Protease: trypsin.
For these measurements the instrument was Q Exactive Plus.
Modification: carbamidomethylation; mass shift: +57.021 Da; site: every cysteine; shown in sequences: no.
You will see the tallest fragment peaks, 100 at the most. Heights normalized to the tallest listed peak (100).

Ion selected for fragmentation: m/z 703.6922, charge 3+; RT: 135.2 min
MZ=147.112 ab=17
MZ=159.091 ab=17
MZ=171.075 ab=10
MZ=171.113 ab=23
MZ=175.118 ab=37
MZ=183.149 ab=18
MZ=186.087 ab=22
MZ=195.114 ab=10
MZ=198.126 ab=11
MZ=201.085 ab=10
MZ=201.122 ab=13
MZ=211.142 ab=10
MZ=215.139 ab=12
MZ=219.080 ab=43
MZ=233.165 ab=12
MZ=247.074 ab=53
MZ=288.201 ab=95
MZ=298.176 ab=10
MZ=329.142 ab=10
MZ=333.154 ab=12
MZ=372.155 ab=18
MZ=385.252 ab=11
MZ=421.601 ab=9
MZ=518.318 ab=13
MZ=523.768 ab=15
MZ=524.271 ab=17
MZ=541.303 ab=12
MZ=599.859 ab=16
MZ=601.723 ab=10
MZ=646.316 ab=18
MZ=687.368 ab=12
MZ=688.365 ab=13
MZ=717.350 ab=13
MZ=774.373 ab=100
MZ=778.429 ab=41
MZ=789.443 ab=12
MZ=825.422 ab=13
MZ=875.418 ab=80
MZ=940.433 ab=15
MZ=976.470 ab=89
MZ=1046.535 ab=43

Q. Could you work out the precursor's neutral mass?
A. Evaluating 3 × (m/z − 1.00728) gives 2108.055 Da.

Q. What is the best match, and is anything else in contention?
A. VAEQLFFGQITTGAQDDLR
Match probability: 0.99

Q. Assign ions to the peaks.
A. 774.373 [y7] | 288.201 [y2] | 976.470 [y9] | 875.418 [y8] | 175.118 [y1] | 171.113 [b2] | 186.087 [int(GQ)] | 646.316 [y5] | 524.271 [b5-NH3] | 717.350 [y6] | 688.365 [b6] | 215.139 [int(IT)] | 333.154 [int(FGQ)] | 541.303 [b5] | 201.085 [int(AE)]

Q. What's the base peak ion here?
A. The peak at m/z 774.373 belongs to y7, i.e. the last 7 residues (GAQDDLR), charge 1+.

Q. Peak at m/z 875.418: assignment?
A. The peak at m/z 875.418 is assigned to y8, which represents the last 8 residues (TGAQDDLR), charge 1+.

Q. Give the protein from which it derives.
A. Mitochondrial inner membrane m-AAA protease component AFG3L1 (Afg3l1, Q920A7), residues 625 to 643.